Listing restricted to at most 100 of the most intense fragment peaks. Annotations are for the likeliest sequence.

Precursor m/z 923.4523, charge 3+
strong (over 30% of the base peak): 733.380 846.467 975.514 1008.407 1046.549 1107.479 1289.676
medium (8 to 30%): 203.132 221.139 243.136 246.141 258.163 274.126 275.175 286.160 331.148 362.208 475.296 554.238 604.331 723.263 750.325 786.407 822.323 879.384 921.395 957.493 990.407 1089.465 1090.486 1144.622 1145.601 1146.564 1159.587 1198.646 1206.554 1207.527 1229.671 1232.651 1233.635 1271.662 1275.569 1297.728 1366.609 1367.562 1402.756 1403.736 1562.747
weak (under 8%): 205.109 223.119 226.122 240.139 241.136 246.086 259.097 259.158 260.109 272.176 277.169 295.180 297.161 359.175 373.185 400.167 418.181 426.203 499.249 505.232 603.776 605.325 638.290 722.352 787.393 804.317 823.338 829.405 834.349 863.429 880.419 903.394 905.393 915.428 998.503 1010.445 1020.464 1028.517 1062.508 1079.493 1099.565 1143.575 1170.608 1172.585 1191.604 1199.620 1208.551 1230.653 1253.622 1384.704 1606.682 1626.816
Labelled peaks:
1046.549: y10
1289.676: y13
975.514: y9
1107.479: b9
1008.407: b8
846.467: y8
733.380: y7
1145.601: y11
258.163: a2
1206.554: b10
604.331: y6
362.208: y4
1232.651: y12
1271.662: y13-H2O
1402.756: y14
475.296: y5
275.175: y3
331.148: internal C(+57.02)IG
286.160: b2
274.126: internal C(+57.02)I
750.325: b6
957.493: y9-H2O
990.407: b8-H2O
1089.465: b9-H2O
243.136: internal EL
260.109: internal VC(+57.02)
259.097: internal EE
505.232: internal FEEV
418.181: internal C(+57.02)IGS
373.185: b3
Peptide call: WVSDDFEEVVC(+57.02)IGSVAELEELSGAK
Est. probability: 99%
Calculated mass: 2767.2898 Da
Mass error: +16.3 ppm
Source protein: Isoleucine--tRNA ligase, cytoplasmic (IARS1, P41252)
Location: 470-494
Protein's organism: Homo sapiens
Neutral mass: 2767.335 Da
Termini: one end was not made by the enzyme

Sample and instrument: The material is from Homo sapiens. Conditions of this sample: strain: HK-2; material: cells. Protein cleavage by trypsin. Precursors were fragmented using HCD; instrument: Q Exactive.